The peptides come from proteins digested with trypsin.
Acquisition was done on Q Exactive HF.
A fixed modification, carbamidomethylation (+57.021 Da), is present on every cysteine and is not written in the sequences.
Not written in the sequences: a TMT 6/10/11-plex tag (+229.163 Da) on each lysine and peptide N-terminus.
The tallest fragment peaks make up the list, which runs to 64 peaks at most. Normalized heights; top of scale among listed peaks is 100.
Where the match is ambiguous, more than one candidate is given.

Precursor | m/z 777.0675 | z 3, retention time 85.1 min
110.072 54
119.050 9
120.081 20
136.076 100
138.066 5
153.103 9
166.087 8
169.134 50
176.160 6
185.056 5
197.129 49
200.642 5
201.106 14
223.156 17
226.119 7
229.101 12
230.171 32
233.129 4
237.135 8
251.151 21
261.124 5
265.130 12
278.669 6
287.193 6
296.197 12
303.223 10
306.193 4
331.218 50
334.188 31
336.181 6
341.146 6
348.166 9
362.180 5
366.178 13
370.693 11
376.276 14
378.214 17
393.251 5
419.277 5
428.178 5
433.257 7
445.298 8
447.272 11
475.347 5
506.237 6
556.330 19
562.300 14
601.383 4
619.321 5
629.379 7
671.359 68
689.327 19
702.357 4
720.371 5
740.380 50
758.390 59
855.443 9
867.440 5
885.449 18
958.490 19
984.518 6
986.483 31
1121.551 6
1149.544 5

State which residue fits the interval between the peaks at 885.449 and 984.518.
The peaks are 99.069 apart, matching valine (V) with residue mass 99.068.

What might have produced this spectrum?
TPQDSPMYPVVPVHLDGTF 99%

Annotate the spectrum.
166.09  y1
689.33  y6
885.45  y8
984.52  y9
331.22  b1
556.33  b3
671.36  b4
758.39  b5
855.44  b6
986.48  b7
1149.54  b8
867.44  y8-H2O
740.38  b5-H2O
303.22  a1
958.49  a7
1121.55  a8
169.13  internal-PV-CO
197.13  internal-PV
201.11  internal-PM-CO
223.16  internal-HL-CO
226.12  internal-PQ
229.10  internal-PM
233.13  internal-YP-CO
237.14  internal-VH
251.15  internal-HL
261.12  internal-YP
296.20  internal-PVV
334.19  internal-PVH
341.15  internal-PQD
366.18  internal-HLD
393.25  internal-PVVP
428.18  internal-PQDS
433.26  internal-VPVH
447.27  internal-PVHL
562.30  internal-PVHLD
619.32  internal-PVHLDG
629.38  internal-PVVPVH
110.07  Imm-H
120.08  Imm-F
136.08  Imm-Y
230.17  cleaved tag

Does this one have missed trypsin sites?
Missed sites: 0.